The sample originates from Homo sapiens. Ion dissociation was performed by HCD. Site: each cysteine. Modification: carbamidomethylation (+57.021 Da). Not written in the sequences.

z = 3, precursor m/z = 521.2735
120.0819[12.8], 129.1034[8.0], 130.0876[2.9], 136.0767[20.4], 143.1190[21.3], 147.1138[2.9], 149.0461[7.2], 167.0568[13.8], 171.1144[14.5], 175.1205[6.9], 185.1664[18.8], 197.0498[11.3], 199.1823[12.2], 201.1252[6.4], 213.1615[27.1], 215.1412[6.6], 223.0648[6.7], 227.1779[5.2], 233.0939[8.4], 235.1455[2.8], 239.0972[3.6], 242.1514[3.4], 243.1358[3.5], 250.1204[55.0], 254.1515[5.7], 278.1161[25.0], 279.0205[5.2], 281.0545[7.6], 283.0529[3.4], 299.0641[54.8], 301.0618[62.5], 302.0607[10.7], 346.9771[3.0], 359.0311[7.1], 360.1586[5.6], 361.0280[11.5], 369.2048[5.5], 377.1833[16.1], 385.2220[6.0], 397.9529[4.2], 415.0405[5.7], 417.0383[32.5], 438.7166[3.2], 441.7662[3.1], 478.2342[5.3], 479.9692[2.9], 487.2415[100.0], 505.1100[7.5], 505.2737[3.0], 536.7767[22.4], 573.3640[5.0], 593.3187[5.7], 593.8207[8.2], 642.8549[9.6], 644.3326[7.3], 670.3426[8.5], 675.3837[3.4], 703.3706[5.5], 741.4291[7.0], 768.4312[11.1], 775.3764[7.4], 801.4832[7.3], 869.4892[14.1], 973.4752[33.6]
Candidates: {"NYVLVPTMFQHGR": "confident, 99%"}
Chemical formula: C71H108N20O18S | Calculated monoisotopic mass: 1560.7871 Da | Precursor mass error: +7.4 ppm | Protein: Calpain-6 (CAPN6, Q9Y6Q1) | Protein positions: 466-478 | Species: Homo sapiens
Fragment assignments:
120.0819[12.8] (imm(F)), 129.1034[8.0] (?), 130.0876[2.9] (?), 136.0767[20.4] (imm(Y)), 143.1190[21.3] (?), 147.1138[2.9] (?), 149.0461[7.2] (?), 167.0568[13.8] (?), 171.1144[14.5] (?), 175.1205[6.9] (y1), 185.1664[18.8] (VL-CO internal), 197.0498[11.3] (?), 199.1823[12.2] (?), 201.1252[6.4] (?), 213.1615[27.1] (VL internal), 215.1412[6.6] (?), 223.0648[6.7] (?), 227.1779[5.2] (?), 233.0939[8.4] (?), 235.1455[2.8] (?), 239.0972[3.6] (?), 242.1514[3.4] (?), 243.1358[3.5] (?), 250.1204[55.0] (a2), 254.1515[5.7] (?), 278.1161[25.0] (b2), 279.0205[5.2] (?), 281.0545[7.6] (?), 283.0529[3.4] (?), 299.0641[54.8] (?), 301.0618[62.5] (?), 302.0607[10.7] (?), 346.9771[3.0] (?), 359.0311[7.1] (?), 360.1586[5.6] (b3-NH3), 361.0280[11.5] (?), 369.2048[5.5] (y3), 377.1833[16.1] (b3), 385.2220[6.0] (?), 397.9529[4.2] (?), 415.0405[5.7] (?), 417.0383[32.5] (?), 438.7166[3.2] (y7++), 441.7662[3.1] (?), 478.2342[5.3] (y8-H2O++), 479.9692[2.9] (?), 487.2415[100.0] (y8++), 505.1100[7.5] (?), 505.2737[3.0] (?), 536.7767[22.4] (y9++), 573.3640[5.0] (?), 593.3187[5.7] (y10++), 593.8207[8.2] (y10++ 13C), 642.8549[9.6] (y11++), 644.3326[7.3] (y5), 670.3426[8.5] (?), 675.3837[3.4] (?), 703.3706[5.5] (?), 741.4291[7.0] (?), 768.4312[11.1] (?), 775.3764[7.4] (y6), 801.4832[7.3] (?), 869.4892[14.1] (?), 973.4752[33.6] (y8)